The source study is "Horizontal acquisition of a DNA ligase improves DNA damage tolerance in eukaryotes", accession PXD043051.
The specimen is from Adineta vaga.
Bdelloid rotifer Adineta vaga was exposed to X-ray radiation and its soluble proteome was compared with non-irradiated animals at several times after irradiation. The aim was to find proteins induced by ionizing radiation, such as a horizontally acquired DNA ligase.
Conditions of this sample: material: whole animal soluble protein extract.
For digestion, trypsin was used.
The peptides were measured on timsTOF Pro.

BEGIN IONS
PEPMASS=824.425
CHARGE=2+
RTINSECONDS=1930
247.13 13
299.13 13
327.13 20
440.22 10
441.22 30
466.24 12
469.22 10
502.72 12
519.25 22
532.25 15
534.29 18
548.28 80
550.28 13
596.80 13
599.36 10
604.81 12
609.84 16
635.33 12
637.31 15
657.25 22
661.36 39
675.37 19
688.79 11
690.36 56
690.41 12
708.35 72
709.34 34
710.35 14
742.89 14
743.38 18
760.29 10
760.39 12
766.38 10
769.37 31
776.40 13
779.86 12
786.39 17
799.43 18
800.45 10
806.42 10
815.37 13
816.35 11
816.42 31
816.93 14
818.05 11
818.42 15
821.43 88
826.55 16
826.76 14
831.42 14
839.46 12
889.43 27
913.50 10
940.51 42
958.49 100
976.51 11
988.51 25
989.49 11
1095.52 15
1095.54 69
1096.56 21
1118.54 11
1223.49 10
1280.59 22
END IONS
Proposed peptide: YYLIHHLAYANNR, confident
Elemental formula: C77H110N22O19; Theoretical neutral mass: 1646.8318 Da; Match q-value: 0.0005; Order not fixed by the main ion series: Y9-R13
Ions assigned: 958.49: y8, 821.43: y7, 548.28: y9^2, 708.35: y6, 1095.54: y9, 690.36: b5, 940.51: b7, 661.36: y11^2, 327.13: b2, 637.31: y5, 742.89: y12^2, 604.81: y10^2, 440.22: b3